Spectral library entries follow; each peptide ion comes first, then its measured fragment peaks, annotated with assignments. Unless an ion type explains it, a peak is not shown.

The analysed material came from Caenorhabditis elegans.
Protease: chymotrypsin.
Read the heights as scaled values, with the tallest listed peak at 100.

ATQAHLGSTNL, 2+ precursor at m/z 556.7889
110.070|42 = Imm-H
132.102|39 = y1
145.097|58 = a2
155.082|20 = b2-H2O
173.092|58 = b2
228.135|21 = y2-H2O
246.145|39 = y2
283.141|31 = b3-H2O
301.151|14 = b3
322.188|19 = int. AHL
337.162|24 = int. QAH
450.247|15 = int. QAHL
481.253|62 = a5
509.248|92 = b5
594.338|29 = a6
604.326|16 = y6
622.333|100 = b6
679.353|45 = b7
748.375|27 = b8-H2O
766.385|28 = b8
849.422|34 = b9-H2O
867.435|20 = b9
964.453|27 = b10-NH3
981.476|45 = b10
Conf.: 99%

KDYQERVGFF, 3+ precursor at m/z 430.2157
120.081|100 = Imm-F
136.076|9 = Imm-Y
166.087|39 = y1
226.119|4 = b2-H2O
244.130|4 = b2
292.130|2 = int. YQ
313.155|1 = y2
407.194|2 = b3
577.273|4 = int. YQER
754.389|2 = y6
803.370|6 = b6-NH3
820.396|12 = b6
865.416|5 = y7-NH3
948.491|4 = a8
959.460|6 = b8-NH3
976.486|13 = b8
1105.544|2 = b9-H2O
Conf.: 99%

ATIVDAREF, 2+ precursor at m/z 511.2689
120.081|2 = Imm-F
145.097|13 = a2
155.082|6 = b2-H2O
159.077|1 = int. DA-CO
166.087|2 = y1
173.092|13 = b2
185.165|13 = int. IV-CO
187.072|2 = int. DA
187.144|13 = int. TI-CO
197.129|3 = int. TI-H2O
213.160|4 = int. IV
215.103|2 = int. VD
215.140|4 = int. TI
228.146|3 = int. AR
268.166|24 = b3-H2O
277.119|4 = y2-H2O
286.177|3 = b3
295.130|1 = y2
328.188|2 = int. IVD
343.173|3 = int. DAR
357.189|2 = int. ARE
434.205|5 = y3-NH3
442.242|3 = int. VDAR
451.231|4 = y3
472.217|2 = int. DARE
522.268|100 = y4
619.285|1 = y5-H2O
637.296|70 = y5
736.364|60 = y6
849.447|24 = y7
950.495|2 = y8
Conf.: 99%

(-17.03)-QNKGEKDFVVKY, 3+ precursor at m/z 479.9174
136.076|100 = Imm-Y
182.081|86 = y1
293.150|17 = y2-NH3
310.177|74 = y2
315.168|7 = int. KGE
337.151|20 = b3-NH3
362.172|26 = int. DFV
409.246|22 = y3
411.199|22 = b4
430.194|13 = int. GEKD
508.314|13 = y4
512.249|14 = a5
522.232|10 = b5-H2O
540.244|33 = b5
655.382|6 = y5
765.355|22 = b7-H2O
912.426|7 = b8-H2O
1011.494|7 = b9-H2O
1128.580|9 = b10
Conf.: 99%

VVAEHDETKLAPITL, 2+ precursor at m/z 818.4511
169.097|15 = int. AP
171.149|62 = a2
183.149|100 = int. PI-CO
199.144|56 = b2
211.144|65 = int. PI
215.139|17 = y2-H2O
233.150|59 = y2
253.094|16 = int. HD
267.109|11 = int. EH
270.182|25 = b3
282.182|11 = int. LAP
294.182|12 = int. PIT-H2O
312.192|37 = int. PIT
338.146|13 = int. AEH
382.137|13 = int. EHD
425.277|16 = y4-H2O
443.287|47 = y4
453.174|16 = int. AEHD
508.289|19 = a5
514.325|10 = y5
536.284|29 = b5
619.345|10 = y11²⁺
651.311|41 = b6
752.361|9 = a7
780.354|39 = b7
863.391|24 = b8-H2O
881.402|47 = b8
991.487|10 = b9-H2O
1009.495|39 = b9
1104.570|75 = b10-H2O
1122.579|21 = b10
1165.622|12 = a11
1175.604|12 = b11-H2O
1193.617|63 = b11
1237.684|10 = y11
1290.671|12 = b12
Conf.: 99%

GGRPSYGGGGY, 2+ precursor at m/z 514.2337
112.087|5 = Imm-R-NH3
115.050|3 = b2
136.076|72 = Imm-Y
182.081|100 = y1
185.092|4 = int. PS
221.092|4 = y2-H2O
223.109|3 = int. SY-CO
239.103|38 = y2
243.157|5 = a3
251.103|4 = int. SY
254.125|4 = b3-NH3
271.152|28 = b3
296.125|5 = y3
335.135|5 = y4-H2O
366.675|5 = b8²⁺
410.170|4 = y5
414.692|4 = b10-H2O²⁺
427.242|3 = a5
455.237|7 = b5
505.230|4 = precursor-H2O²⁺
590.306|18 = a6
618.301|9 = b6
647.328|14 = a7
675.321|14 = b7
704.350|14 = a8
732.344|23 = b8
757.317|4 = y8
761.370|36 = a9
789.364|40 = b9
818.391|52 = a10
846.386|62 = b10
Conf.: 99%